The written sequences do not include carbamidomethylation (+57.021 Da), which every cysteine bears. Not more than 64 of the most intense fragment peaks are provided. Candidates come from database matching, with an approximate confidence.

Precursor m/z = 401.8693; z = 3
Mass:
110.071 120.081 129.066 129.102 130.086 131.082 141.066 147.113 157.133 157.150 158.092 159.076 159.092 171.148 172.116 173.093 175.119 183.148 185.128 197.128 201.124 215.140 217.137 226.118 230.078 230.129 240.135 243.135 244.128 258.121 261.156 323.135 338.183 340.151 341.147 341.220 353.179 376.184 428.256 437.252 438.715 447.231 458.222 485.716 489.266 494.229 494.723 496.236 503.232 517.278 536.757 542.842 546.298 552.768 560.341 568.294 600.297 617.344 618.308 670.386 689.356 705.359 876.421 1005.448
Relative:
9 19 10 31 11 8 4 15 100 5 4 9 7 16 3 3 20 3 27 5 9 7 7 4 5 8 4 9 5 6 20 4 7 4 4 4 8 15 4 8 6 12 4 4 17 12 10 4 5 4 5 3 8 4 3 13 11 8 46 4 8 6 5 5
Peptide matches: {"VVEGNHMVYR": 0.99}
Elemental formula: C52H82N16O15S
Calculated mass: 1202.5866 Da
Precursor error: -0.5 ppm
Explained intensity: 27%
Backbone bonds with an ion: 8 of 9
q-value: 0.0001
Measured neutral mass: 1202.586 Da
Marked peaks: 110.071 -> imm(H), 158.092 -> y1-NH3, 171.148 -> a2, 175.119 -> y1, 338.183 -> y2, 353.179 -> y5^2, 437.252 -> y3, 438.715 -> y7^2, 494.229 -> y8-H2O^2, 494.723 -> y8-NH3^2, 503.232 -> y8^2, 552.768 -> y9^2, 568.294 -> y4, 618.308 -> b6-H2O, 705.359 -> y5, 876.421 -> y7

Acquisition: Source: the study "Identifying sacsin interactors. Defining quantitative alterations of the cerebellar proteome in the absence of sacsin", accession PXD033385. The study's record names Homo sapiens and Mus musculus. The sample: strain: C57BL/6; material: cerebellum; genotype: Sacs knockout; extract: whole tissue lysate (8 M urea); method: Orbitrap Exploris 480. Cleavage enzyme: trypsin. Fragmentation | HCD.